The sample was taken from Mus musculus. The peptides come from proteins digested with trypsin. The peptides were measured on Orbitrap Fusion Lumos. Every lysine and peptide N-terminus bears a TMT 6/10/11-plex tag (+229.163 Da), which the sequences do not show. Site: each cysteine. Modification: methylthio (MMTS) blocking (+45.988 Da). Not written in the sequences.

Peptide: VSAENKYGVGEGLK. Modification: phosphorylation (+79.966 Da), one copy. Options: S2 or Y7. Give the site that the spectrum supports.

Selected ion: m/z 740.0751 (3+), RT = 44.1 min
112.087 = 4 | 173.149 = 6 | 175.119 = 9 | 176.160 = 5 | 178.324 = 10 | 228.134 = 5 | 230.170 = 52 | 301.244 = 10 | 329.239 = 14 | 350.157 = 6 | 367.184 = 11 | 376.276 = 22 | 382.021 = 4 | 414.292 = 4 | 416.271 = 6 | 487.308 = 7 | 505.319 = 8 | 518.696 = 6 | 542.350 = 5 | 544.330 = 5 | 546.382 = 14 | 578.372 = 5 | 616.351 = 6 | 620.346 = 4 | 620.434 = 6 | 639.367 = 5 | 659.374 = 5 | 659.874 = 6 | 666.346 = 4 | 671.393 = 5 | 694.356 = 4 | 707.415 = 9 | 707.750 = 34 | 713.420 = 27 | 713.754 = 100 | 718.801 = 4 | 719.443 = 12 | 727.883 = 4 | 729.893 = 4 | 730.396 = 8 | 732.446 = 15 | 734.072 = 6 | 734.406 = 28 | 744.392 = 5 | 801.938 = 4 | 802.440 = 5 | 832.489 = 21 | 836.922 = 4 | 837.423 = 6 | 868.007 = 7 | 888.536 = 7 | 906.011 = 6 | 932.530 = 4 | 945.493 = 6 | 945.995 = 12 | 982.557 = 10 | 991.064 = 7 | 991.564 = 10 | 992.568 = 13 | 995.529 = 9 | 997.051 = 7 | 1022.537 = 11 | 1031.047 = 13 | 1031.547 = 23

Y7 is the modified position, so the peptide reads VSAENKY[Phospho]GVGEGLK. Supporting ion data: b2 at 416.271, b3 at 487.308 and b5 at 730.396. Fit: Y7, not S2.

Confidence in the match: very high, 99%
Peak labels: 376.276: y1; 546.382: y3; 732.446: y5; 888.536: y7; 801.938: y10 2+; 945.493: y13 2+; 329.239: b1; 416.271: b2; 487.308: b3; 616.351: b4; 730.396: b5; 544.330: b6 2+; 694.356: b8 2+; 836.922: b11 2+; 301.244: a1; 707.415: precursor-H3PO4 3+; 734.072: precursor-H2O 3+; 734.406: precursor-NH3 3+; 230.170: cleaved tag; 802.440: y10 2+ M+1; 837.423: b11 2+ M+1; 945.995: y13 2+ M+1